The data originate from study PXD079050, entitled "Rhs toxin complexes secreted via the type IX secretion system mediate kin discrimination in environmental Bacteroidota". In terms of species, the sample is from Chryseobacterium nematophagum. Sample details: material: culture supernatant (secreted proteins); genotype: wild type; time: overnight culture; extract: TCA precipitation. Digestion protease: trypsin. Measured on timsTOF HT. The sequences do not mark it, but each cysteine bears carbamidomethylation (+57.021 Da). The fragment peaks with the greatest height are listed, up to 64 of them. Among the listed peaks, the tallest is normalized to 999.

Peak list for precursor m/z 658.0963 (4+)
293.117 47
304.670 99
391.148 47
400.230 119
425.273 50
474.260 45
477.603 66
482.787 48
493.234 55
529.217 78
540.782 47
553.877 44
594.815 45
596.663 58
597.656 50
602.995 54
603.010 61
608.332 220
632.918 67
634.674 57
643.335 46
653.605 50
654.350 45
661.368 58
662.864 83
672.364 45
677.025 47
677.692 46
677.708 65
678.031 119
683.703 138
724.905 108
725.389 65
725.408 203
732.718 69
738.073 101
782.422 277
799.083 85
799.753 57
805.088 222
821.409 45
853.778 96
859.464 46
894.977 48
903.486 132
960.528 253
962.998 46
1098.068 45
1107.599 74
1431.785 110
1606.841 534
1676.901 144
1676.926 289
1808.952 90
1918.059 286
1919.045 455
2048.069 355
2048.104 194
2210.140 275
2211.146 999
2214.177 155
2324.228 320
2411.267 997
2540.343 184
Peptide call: AFSLYELELDQIKN[Deamidated]DLKHAPQR (0.50); alternatively AFSLYELELDQ[Deamidated]IKNDLKHAPQR (0.45)
Positional isomers that this scan does not fully resolve.
Peaks accounted for (first sequence):
293.117,internal-YE
304.670,y5^2
400.230,y3
474.260,y8-NH3^2
493.234,internal-SLYE
608.332,y5
653.605,prec-H2O^4
724.905,y12^2
782.422,y13^2
894.977,y15-NH3^2
903.486,y15^2
1431.785,y12-NH3
1676.901,y14
1919.045,y16
2048.069,y17
2211.146,y18
2324.228,y19
2411.267,y20
2540.343,y21-H2O